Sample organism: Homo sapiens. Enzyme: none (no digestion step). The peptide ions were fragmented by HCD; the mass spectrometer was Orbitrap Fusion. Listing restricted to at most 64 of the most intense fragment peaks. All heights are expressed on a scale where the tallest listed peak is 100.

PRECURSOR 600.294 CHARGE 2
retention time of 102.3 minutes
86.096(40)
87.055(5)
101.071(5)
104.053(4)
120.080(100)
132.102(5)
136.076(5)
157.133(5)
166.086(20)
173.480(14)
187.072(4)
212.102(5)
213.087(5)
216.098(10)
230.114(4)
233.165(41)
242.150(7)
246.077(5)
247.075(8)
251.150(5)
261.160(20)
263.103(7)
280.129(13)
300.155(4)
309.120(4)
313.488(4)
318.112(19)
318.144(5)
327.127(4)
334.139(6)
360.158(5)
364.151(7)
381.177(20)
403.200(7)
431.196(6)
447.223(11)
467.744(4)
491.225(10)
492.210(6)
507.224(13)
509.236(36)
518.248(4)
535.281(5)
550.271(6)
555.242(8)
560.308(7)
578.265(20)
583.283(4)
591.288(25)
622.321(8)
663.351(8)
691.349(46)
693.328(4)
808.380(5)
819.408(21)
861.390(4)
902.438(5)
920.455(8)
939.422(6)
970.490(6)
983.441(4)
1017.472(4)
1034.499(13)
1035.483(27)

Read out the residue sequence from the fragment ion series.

Precursor: m/z 600.294; charge: 2+; neutral mass: 1198.573 Da.

Take water plus a proton (19.018) as the start and read the y series from the C-terminus:
y1 166.086: +147.068 = F
y2 280.129: +114.043 = N
y3 381.177: +101.048 = T
y4 509.236: +128.059 = Q
y5 622.321: +113.085 = L/I
y7 808.380: +186.059 = a mass that would fit A + D, or E + G
y8 939.422: +131.042 = M
From the last y ion to the intact peptide (MH+): 260.16 = a mass that would fit F + L/I

b ladder from the N-terminus, baseline proton = 1.007:
b2 261.160: +260.153 = a mass that would fit F + L/I
b4 507.224: +246.064 = a mass that would fit D + M
b5 578.265: +71.041 = A
b6 691.349: +113.084 = L/I
b7 819.408: +128.059 = Q
b8 920.455: +101.047 = T
b9 1034.499: +114.044 = N
Delta (MH+ - H2O - last b): 147.07 = F

b 507.224 plus y 808.380 differs from the neutral mass plus two protons by 115.02 = D

What the steps support is [260.153]MDALQTNF; they leave the rest open. Leu and Ile weigh the same, so both are written L.

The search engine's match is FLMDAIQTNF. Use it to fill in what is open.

Gap 260.153 -> FL (260.152)
The whole peptide comes to 1198.569 Da, against 1198.573 measured.

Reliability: 0.99
Identified fragments: 86.10 [Imm-L/I], 87.06 [Imm-N], 101.07 [Imm-Q], 104.05 [Imm-M], 120.08 [Imm-F], 166.09 [y1], 187.07 [int. DA], 212.10 [int. QT-18], 216.10 [int. TN], 230.11 [int. QT], 233.17 [a2], 242.15 [int. IQ], 247.08 [int. MD], 261.16 [b2], 263.10 [y2-17], 280.13 [y2], 300.16 [int. DAI], 318.11 [int. MDA], 360.16 [int. LMD], 364.15 [y3-17], 381.18 [y3], 431.20 [int. LMDA], 491.23 [y4-18], 492.21 [y4-17], 507.22 [b4], 509.24 [y4], 550.27 [a5], 578.27 [b5], 591.29 [prec-18^2], 622.32 [y5], 663.35 [a6], 691.35 [b6], 808.38 [y7], 819.41 [b7], 902.44 [b8-18], 920.46 [b8], 939.42 [y8], 1017.47 [b9-17], 1034.50 [b9], 1035.48 [y9-17]